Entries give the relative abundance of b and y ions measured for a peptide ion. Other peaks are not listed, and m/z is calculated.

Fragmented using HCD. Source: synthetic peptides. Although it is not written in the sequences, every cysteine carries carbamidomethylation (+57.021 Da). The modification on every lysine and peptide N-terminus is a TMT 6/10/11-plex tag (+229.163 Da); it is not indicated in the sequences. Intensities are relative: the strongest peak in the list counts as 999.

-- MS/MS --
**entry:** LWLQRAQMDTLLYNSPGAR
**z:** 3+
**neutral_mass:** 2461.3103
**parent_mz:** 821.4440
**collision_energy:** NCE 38
Product m/z,I,label
175.119,500,y1
343.254,444,b1
400.230,300,y4
463.792,200,b5^2
487.262,144,y5
499.311,55,b6^2
529.334,255,b2
563.340,155,b7^2
601.305,233,y6
628.860,67,b8^2
642.418,233,b3
686.374,999,b9^2
736.898,300,b10^2
764.369,433,y7
770.476,155,b4
793.440,411,b11^2
849.982,377,b12^2
877.453,300,y8
931.513,78,b13^2
967.499,44,y17^2
988.535,111,b14^2
990.537,122,y9
1060.539,144,y18^2
1091.584,422,y10
1144.607,67,b18^2
1206.611,111,y11
1337.652,44,y12
1465.710,55,y13
1536.748,44,y14

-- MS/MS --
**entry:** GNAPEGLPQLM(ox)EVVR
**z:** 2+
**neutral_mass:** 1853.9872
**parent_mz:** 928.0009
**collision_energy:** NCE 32
Product m/z,I,label
175.119,360,y1
274.187,40,y2
287.192,160,b1
373.256,200,y3
401.235,480,b2
472.272,919,b3
502.298,80,y4
569.324,40,b4
698.367,320,b5
755.389,280,b6
868.473,999,b7
987.529,240,y8
1157.635,80,y10
1206.668,80,b10
1383.730,200,y12

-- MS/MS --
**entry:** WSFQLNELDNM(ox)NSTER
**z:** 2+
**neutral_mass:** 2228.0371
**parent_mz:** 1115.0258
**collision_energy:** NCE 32
Product m/z,I,label
175.119,519,y1
304.162,78,y2
405.209,104,y3
416.250,999,b1
492.241,143,y4
503.282,610,b2
606.284,130,y5
650.350,441,b3
753.320,52,y6
778.409,856,b4
867.362,649,y7
891.493,480,b5
982.389,91,y8
1005.536,272,b6
1095.474,104,y9
1134.578,402,b7
1224.516,65,y10
1247.662,195,b8
1338.559,104,y11
1362.689,532,b9
1451.643,39,y12
1476.732,52,b10
1813.802,39,y15

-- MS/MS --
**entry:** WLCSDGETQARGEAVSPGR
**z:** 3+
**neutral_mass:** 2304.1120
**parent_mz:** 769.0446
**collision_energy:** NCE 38
Product m/z,I,label
175.119,250,y1
232.140,20,y2
329.193,180,y3
416.250,260,b1
500.270,40,y10^2
515.294,60,y5
529.334,170,b2
564.299,50,y11^2
586.331,200,y6
614.823,260,y12^2
689.364,100,b3
707.855,999,y14^2
715.373,30,y7
767.370,90,b11^2
772.395,240,y8
776.396,70,b4
808.885,100,y16^2
860.402,130,b13^2
888.900,150,y17^2
891.423,330,b5
895.920,120,b14^2
945.454,280,b15^2
948.445,90,b6
988.970,110,b16^2
1066.007,110,b18^2

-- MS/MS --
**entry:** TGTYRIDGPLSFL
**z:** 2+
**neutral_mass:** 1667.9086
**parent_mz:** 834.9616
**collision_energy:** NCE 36
Product m/z,I,label
132.102,20,y1
279.170,70,y2
331.218,60,b1
366.202,10,y3
388.239,20,b2
461.271,20,b6^2
489.287,50,b3
518.785,999,b7^2
547.296,60,b8^2
576.339,20,y5
595.822,40,b9^2
633.361,30,y6
652.350,140,b4
695.880,190,b11^2
769.414,90,b12^2
808.451,20,b5
1036.562,90,b7
1093.584,10,b8
1180.636,10,y10
1281.684,10,y11
1303.721,20,b10
1338.705,40,y12
1390.753,10,b11

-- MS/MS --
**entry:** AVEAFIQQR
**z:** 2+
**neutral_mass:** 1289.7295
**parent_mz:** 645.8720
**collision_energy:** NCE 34
Product m/z,I,label
175.119,999,y1
301.207,999,b1
303.178,182,y2
400.276,454,b2
431.236,91,y3
529.318,454,b3
600.355,454,b4
747.424,545,b5
762.426,272,y6
860.508,272,b6
891.468,182,y7
988.567,91,b7
990.537,182,y8

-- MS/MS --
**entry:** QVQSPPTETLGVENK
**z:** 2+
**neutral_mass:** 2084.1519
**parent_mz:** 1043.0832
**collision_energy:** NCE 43
Product m/z,I,label
358.229,999,b1
376.276,140,y1
457.297,410,b2
490.319,130,y2
585.356,360,b3
619.361,90,y3
672.388,140,b4
718.430,30,y4
775.451,100,y5
888.535,40,y6
989.583,30,y7
1316.726,10,y10
1413.779,10,y11

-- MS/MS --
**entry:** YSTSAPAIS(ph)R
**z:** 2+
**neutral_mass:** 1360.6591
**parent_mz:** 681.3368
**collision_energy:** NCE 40
Product m/z,I,label
175.119,999,y1
393.234,430,b1
480.266,230,b2
581.313,200,b3
668.345,450,b4
739.382,949,b5
907.472,290,b7

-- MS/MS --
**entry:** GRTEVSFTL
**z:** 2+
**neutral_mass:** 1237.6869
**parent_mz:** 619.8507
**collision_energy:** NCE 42
Product m/z,I,label
132.102,310,y1
233.150,639,y2
287.192,50,b1
337.195,999,b4^2
386.729,180,b5^2
430.245,749,b6^2
443.293,80,b2
503.780,260,b7^2
544.340,30,b3
554.303,150,b8^2
673.383,200,b4
772.451,70,b5
859.484,180,b6
1006.552,50,b7
1107.600,10,b8

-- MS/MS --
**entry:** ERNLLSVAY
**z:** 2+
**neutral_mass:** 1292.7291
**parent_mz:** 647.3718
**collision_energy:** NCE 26
Product m/z,I,label
182.081,150,y1
253.118,180,y2
352.187,20,y3
359.213,20,b1
371.724,40,b4^2
428.266,80,b5^2
471.782,250,b6^2
521.316,549,b7^2
556.835,999,b8^2
629.357,20,b3
742.441,20,b4
855.525,90,b5
935.531,30,y8
942.557,110,b6
1041.625,180,b7
1112.662,110,b8

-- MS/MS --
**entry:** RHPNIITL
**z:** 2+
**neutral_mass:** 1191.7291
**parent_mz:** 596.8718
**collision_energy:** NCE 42
Product m/z,I,label
132.102,40,y1
233.150,90,y2
367.717,999,b4^2
386.271,170,b1
424.259,320,b5^2
480.801,110,b6^2
523.330,40,b2
531.325,30,b7^2
734.426,150,b4
847.510,50,b5